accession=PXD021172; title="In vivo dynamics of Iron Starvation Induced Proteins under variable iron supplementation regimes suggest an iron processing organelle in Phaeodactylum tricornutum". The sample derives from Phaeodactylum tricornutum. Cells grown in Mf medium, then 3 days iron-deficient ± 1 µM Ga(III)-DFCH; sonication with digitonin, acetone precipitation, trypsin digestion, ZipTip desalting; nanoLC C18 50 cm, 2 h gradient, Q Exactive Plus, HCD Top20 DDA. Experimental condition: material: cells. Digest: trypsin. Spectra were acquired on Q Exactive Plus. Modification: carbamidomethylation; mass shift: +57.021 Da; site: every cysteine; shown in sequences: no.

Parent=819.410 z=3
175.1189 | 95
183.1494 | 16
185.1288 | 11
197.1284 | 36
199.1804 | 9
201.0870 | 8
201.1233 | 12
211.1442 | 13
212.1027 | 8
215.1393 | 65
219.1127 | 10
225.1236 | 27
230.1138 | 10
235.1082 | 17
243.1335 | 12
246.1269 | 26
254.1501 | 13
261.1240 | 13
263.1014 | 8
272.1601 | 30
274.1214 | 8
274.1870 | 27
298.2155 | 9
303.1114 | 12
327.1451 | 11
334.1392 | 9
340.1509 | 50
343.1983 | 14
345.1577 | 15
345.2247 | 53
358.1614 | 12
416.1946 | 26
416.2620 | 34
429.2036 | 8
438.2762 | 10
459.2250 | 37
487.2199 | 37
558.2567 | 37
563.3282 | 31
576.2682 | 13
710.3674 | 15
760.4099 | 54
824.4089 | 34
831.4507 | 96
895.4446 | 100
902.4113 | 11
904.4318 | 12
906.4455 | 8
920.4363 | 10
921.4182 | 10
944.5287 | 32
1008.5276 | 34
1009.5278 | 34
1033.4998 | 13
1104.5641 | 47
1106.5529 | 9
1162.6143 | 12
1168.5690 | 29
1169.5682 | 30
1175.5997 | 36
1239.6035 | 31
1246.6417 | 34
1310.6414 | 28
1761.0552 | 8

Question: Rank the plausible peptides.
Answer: ELDFAWSALIAACIANM[+15.9949]FAAVR (99%)

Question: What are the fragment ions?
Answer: 175.1189: y1 | 185.1288: int AL | 215.1393: a2 | 219.1127: int FA | 225.1236: b2-H2O | 235.1082: int DF-CO | 243.1335: b2 | 254.1501: int SAL-H2O | 263.1014: int DF | 272.1601: int SAL | 274.1214: int WS | 274.1870: y2 | 298.2155: int ALI | 303.1114: int AAC | 327.1451: int AWS-H2O | 334.1392: int DFA | 340.1509: b3-H2O | 345.1577: int AWS | 345.2247: y3 | 358.1614: b3 | 416.1946: int AWSA | 416.2620: y4 | 487.2199: b4-H2O | 558.2567: b5-H2O | 563.3282: y5 | 576.2682: b5 | 710.3674: y6 | 760.4099: y7-CH4SO | 824.4089: y7 | 831.4507: y8-CH4SO | 895.4446: y8 | 902.4113: b8-H2O | 944.5287: y9-CH4SO | 1008.5276: y9 | 1009.5278: y9 iso1 | 1033.4998: b9 | 1104.5641: y10-CH4SO | 1168.5690: y10 | 1169.5682: y10 iso1 | 1175.5997: y11-CH4SO | 1239.6035: y11 | 1246.6417: y12-CH4SO | 1310.6414: y12

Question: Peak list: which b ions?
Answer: b2, b3, b5 and b9.

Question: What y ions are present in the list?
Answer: y1, y2, y3, y4, y5, y6, y7, y8, y9, y10, y11 and y12.

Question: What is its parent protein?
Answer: Phosphoenolpyruvate/phosphate translocator (Tpt1, Q84XB7), residues 222 to 243.